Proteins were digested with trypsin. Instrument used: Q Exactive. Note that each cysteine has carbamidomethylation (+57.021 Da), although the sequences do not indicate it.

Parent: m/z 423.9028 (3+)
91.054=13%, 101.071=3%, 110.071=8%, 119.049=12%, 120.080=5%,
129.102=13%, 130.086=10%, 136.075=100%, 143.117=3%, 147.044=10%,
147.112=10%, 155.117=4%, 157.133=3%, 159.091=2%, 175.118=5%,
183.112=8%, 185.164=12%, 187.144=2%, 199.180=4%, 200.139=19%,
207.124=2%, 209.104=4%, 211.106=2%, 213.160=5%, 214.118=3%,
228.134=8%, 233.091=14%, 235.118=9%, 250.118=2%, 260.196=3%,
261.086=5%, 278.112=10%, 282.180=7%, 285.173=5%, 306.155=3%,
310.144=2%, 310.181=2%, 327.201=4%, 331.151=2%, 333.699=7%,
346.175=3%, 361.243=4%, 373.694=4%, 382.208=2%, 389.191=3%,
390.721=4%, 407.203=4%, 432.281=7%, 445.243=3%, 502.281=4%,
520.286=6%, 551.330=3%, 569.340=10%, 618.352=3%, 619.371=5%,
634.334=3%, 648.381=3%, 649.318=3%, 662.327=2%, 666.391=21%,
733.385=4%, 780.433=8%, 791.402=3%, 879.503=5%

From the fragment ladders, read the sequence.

Given a precursor m/z of 423.9028 and a charge of 3+, the neutral mass equals 1268.687 Da.

y series, read from the C-terminus, starting from water plus a proton (19.018):
y1 147.112: +128.094 = K
y2 260.196: +113.084 = L/I
y3 361.243: +101.047 = T
y4 432.281: +71.038 = A
y5 569.340: +137.059 = H
y6 666.391: +97.051 = P
y7 780.433: +114.042 = N
y8 879.503: +99.070 = V
How far from the last y ion to MH+? 390.19 = unidentified residues

What the steps support is [gap 390.19]VNPHATLK; they leave the rest open. L is written for L/I.

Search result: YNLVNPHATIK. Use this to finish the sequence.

YNL accounts for the 390.19 gap (calc. 390.190).
Total: 1268.688 Da calculated, 1268.687 Da from the precursor.

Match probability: 99%
Assignments: imm(H) 110.07; y1-H2O+ 129.10; y1-NH3+ 130.09; imm(Y) 136.08; y1+ 147.11; int(LV-CO) 185.16; int(NL-CO) 200.14; int(PH-CO) 207.12; int(HA) 209.10; int(LV) 213.16; int(VN) 214.12; int(NL) 228.13; int(PH) 235.12; a2+ 250.12; y2+ 260.20; b2-NH3+ 261.09; b2+ 278.11; y5++ 285.17; int(PHA) 306.16; int(NLV) 327.20; y6++ 333.70; y3+ 361.24; y7-NH3++ 382.21; y7++ 390.72; int(PHAT) 407.20; y4+ 432.28; int(PHATI) 520.29; y5-H2O+ 551.33; y5+ 569.34; y6-H2O+ 648.38; y6+ 666.39; y7+ 780.43; y8+ 879.50